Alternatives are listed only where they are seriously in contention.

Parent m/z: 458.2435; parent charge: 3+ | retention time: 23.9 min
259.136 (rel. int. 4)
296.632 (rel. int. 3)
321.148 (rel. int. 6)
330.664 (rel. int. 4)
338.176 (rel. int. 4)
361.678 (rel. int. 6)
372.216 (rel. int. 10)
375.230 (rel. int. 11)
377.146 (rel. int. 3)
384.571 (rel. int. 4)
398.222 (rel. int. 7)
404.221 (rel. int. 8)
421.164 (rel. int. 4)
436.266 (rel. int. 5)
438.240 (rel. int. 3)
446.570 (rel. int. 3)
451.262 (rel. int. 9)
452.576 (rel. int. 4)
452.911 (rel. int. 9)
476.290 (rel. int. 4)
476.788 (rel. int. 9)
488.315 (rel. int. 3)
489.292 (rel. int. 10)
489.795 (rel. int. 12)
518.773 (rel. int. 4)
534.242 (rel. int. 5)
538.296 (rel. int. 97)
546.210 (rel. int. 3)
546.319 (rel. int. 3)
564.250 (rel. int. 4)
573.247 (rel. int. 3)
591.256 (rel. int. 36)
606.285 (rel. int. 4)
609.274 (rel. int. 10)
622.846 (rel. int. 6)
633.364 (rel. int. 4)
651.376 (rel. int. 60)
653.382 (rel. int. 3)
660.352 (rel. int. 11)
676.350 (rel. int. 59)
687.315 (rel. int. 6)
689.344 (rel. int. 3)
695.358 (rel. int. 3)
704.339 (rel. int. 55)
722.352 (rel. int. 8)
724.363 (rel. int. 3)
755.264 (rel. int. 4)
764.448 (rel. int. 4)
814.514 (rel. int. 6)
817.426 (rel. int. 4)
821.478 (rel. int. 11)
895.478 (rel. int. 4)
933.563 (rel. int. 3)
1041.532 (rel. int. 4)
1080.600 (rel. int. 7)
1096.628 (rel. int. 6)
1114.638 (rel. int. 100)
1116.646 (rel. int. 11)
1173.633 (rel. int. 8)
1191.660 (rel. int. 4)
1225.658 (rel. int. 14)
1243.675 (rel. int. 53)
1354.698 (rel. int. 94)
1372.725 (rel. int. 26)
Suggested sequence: EEHRGLLSIRY [99%]
Formula: C60H97N19O18
Calculated monoisotopic mass: 1371.7259 Da
Share of listed intensity explained: 63%
Backbone bonds with an ion: 10 of 10
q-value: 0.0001
From protein: Alpha-centractin (ACTR1A, P61163)
Protein positions: 63-73
Taxon: Homo sapiens
Order not shown by the fragments: none
Peak annotations:
259.136 (rel. int. 4) "?"
296.632 (rel. int. 3) "?"
321.148 (rel. int. 6) "y2-NH3"
330.664 (rel. int. 4) "?"
338.176 (rel. int. 4) "y2"
361.678 (rel. int. 6) "b6++"
372.216 (rel. int. 10) "y9+++"
375.230 (rel. int. 11) "?"
377.146 (rel. int. 3) "?"
384.571 (rel. int. 4) "?"
398.222 (rel. int. 7) "?"
404.221 (rel. int. 8) "?"
421.164 (rel. int. 4) "?"
436.266 (rel. int. 5) "?"
438.240 (rel. int. 3) "?"
446.570 (rel. int. 3) "?"
451.262 (rel. int. 9) "y3"
452.576 (rel. int. 4) "precursor-NH3+++"
452.911 (rel. int. 9) "?"
476.290 (rel. int. 4) "?"
476.788 (rel. int. 9) "?"
488.315 (rel. int. 3) "?"
489.292 (rel. int. 10) "y8++"
489.795 (rel. int. 12) "y8++ isotope"
518.773 (rel. int. 4) "?"
534.242 (rel. int. 5) "b4-H2O"
538.296 (rel. int. 97) "y4"
546.210 (rel. int. 3) "?"
546.319 (rel. int. 3) "?"
564.250 (rel. int. 4) "?"
573.247 (rel. int. 3) "?"
591.256 (rel. int. 36) "b5-H2O"
606.285 (rel. int. 4) "?"
609.274 (rel. int. 10) "b5"
622.846 (rel. int. 6) "?"
633.364 (rel. int. 4) "y5-H2O"
651.376 (rel. int. 60) "y5"
653.382 (rel. int. 3) "?"
660.352 (rel. int. 11) "?"
676.350 (rel. int. 59) "?"
687.315 (rel. int. 6) "?"
689.344 (rel. int. 3) "?"
695.358 (rel. int. 3) "?"
704.339 (rel. int. 55) "b6-H2O"
722.352 (rel. int. 8) "b6"
724.363 (rel. int. 3) "?"
755.264 (rel. int. 4) "?"
764.448 (rel. int. 4) "y6"
814.514 (rel. int. 6) "?"
817.426 (rel. int. 4) "b7-H2O"
821.478 (rel. int. 11) "y7"
895.478 (rel. int. 4) "?"
933.563 (rel. int. 3) "?"
1041.532 (rel. int. 4) "?"
1080.600 (rel. int. 7) "?"
1096.628 (rel. int. 6) "y9-H2O"
1114.638 (rel. int. 100) "y9"
1116.646 (rel. int. 11) "?"
1173.633 (rel. int. 8) "b10-H2O"
1191.660 (rel. int. 4) "b10"
1225.658 (rel. int. 14) "y10-H2O"
1243.675 (rel. int. 53) "y10"
1354.698 (rel. int. 94) "?"
1372.725 (rel. int. 26) "precursor"

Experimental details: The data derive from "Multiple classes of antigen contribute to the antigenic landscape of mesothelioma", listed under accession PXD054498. Species sampled: Homo sapiens. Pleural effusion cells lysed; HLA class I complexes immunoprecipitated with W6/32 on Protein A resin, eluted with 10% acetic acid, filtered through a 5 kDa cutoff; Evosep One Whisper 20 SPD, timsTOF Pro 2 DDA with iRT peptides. Conditions of this sample: material: pleural effusion cells; clinical group: epithelioid malignant pleural mesothelioma; extract: HLA class I peptides (W6/32 immunoprecipitation). The samples were not digested with a protease. Measured on Bruker Daltonics timsTOF series.